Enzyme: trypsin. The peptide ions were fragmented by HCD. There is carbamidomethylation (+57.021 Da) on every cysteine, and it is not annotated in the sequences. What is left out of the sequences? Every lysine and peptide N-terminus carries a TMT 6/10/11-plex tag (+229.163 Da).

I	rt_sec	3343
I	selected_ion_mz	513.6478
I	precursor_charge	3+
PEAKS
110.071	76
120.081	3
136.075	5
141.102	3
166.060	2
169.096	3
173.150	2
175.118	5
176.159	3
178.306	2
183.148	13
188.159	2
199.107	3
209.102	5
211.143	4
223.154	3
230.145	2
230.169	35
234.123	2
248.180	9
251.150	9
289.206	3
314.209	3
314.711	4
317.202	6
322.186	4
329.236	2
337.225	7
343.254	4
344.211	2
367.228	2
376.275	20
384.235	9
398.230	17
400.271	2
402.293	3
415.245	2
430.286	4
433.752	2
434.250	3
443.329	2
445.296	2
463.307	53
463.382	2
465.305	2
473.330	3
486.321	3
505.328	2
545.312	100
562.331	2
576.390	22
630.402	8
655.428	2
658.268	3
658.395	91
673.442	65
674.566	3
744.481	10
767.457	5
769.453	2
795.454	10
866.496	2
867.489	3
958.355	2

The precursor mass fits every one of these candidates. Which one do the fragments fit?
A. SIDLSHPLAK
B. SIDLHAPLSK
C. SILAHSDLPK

SIDLHAPLSK, listed as B.

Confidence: 0.99
Peak annotations: 110.071 [Imm-H], 141.102 [int(AP-CO)], 169.096 [int(AP)], 183.148 [int(PL-CO)], 209.102 [int(HA)], 211.143 [int(PL)], 223.154 [y2-H2O++], 230.169 [tag ion], 251.150 [int(LH)], 289.206 [a1], 317.202 [b1], 322.186 [int(LHA)], 337.225 [y4++], 376.275 [y1], 398.230 [b5++], 402.293 [a2], 430.286 [b2], 433.752 [b6++], 445.296 [y2-H2O], 463.307 [y2], 545.312 [b3], 576.390 [y3], 630.402 [a4], 655.428 [y4-H2O], 658.395 [b4], 673.442 [y4], 744.481 [y5], 767.457 [a5], 795.454 [b5], 866.496 [b6]